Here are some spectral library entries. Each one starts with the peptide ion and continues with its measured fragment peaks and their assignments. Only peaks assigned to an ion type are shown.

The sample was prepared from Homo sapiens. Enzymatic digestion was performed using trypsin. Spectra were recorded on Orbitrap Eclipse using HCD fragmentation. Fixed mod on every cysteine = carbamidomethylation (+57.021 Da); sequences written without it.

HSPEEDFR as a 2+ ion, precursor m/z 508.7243
BEGIN PEAKS
175.119: 0.186 y1
197.104: 0.178 a2
225.098: 0.647 b2
322.185: 0.553 y2
471.170: 0.135 PEED internal
499.722: 0.257 precursor-H2O 2+
566.254: 0.090 y4
677.252: 0.105 b6-H2O
695.274: 0.124 b6
792.349: 1.000 y6
879.383: 0.358 y7
END PEAKS
Chance of being right: 0.99